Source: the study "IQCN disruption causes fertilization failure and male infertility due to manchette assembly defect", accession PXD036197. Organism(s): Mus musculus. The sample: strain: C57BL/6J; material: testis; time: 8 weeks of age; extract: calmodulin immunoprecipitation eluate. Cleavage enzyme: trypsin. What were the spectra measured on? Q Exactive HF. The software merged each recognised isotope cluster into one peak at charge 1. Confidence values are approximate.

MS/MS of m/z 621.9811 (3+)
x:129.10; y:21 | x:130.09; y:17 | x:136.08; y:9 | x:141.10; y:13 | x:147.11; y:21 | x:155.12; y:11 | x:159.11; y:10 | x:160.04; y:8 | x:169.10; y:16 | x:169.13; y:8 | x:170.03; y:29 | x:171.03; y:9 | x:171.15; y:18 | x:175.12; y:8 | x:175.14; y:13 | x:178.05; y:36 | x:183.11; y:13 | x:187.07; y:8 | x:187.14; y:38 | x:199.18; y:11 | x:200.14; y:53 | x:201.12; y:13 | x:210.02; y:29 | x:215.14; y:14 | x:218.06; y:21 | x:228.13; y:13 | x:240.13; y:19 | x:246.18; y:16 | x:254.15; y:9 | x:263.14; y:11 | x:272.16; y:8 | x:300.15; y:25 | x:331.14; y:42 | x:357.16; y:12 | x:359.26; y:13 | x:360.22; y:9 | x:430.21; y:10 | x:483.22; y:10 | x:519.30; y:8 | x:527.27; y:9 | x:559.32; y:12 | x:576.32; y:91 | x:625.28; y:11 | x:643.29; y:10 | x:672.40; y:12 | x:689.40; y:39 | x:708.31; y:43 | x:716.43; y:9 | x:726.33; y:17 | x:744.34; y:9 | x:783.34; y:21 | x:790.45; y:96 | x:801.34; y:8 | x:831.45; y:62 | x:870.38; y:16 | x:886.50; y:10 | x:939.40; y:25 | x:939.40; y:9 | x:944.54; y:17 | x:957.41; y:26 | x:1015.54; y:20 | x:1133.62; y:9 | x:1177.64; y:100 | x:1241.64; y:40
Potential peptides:
1) APVC(cam)GGTTGSSVTLGC(cam)LVK | very strong
Formula: C77H134N22O27S2 | Calculated mass: 1862.9230 Da | Mass error: -0.8 ppm | Bond coverage: 10 of 18 | Neutral mass: 1862.921 Da | Order not shown by the fragments: A1-P2, V3-T7, G9-V12
Assignments: 129.10 -> y1-18, 130.09 -> y1-17, 141.10 -> a2, 147.11 -> y1, 169.10 -> b2, 246.18 -> y2, 254.15 -> int TLG-18, 272.16 -> int TLG, 331.14 -> int LGC(cam), 357.16 -> int PVC(cam), 359.26 -> y3, 430.21 -> int GC(cam)LV, 519.30 -> y4, 576.32 -> y5, 625.28 -> b7-18, 643.29 -> b7, 689.40 -> y6, 726.33 -> b8-18, 744.34 -> b8, 783.34 -> b9-18, 790.45 -> y7, 870.38 -> b10-18, 957.41 -> b11-18